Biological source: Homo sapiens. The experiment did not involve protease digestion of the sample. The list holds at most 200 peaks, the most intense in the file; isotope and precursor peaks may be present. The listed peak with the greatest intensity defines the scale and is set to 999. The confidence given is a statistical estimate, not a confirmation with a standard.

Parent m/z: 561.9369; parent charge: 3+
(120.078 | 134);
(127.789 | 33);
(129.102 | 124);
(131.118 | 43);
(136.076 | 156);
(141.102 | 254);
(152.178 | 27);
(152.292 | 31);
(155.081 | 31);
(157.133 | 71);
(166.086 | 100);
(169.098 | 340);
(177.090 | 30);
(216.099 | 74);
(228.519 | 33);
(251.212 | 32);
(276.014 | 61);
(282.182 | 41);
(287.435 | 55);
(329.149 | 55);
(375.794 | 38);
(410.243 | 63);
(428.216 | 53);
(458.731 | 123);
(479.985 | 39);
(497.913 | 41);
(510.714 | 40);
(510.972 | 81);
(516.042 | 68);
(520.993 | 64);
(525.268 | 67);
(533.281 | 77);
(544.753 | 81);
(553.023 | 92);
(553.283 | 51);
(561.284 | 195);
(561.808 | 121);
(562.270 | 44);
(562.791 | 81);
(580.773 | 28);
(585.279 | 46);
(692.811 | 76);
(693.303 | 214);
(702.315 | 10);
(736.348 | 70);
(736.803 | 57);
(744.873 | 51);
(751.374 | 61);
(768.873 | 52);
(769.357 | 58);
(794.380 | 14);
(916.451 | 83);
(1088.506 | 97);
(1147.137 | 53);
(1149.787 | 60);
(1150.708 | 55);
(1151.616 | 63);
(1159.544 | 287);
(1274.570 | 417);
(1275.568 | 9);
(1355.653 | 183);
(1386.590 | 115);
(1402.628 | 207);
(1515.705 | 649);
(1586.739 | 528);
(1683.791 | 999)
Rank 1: PALQDAGDSSRKEYF (high)
Elemental formula: C73H110N20O26
Mass error: -0.7 ppm
Explained intensity: 68%
Cleavages seen: 9 of 14
Protein: Glycophorin-C (GYPC, P04921)
Location: 113-127
Precursor neutral mass: 1682.789 Da
Stretches of unproven order: G7-D8, S9-E13
Fragment assignments: imm F at 120.078, imm Y at 136.076, a_2 at 141.102, y_1 at 166.086, b_2 at 169.098, b_3 at 282.182, y_2 at 329.149, b_4 at 410.243, int ALQD at 428.216, y_7++ at 458.731, b_5 at 525.268, y_9++ at 544.753, y_12-H2O++ at 692.811, y_12-NH3++ at 693.303, y_7 at 916.451, y_9 at 1088.506, y_10 at 1159.544, y_11 at 1274.570, y_11 13C at 1275.568, b_13 at 1355.653, y_12 at 1402.628, y_13 at 1515.705, y_14 at 1586.739, p at 1683.791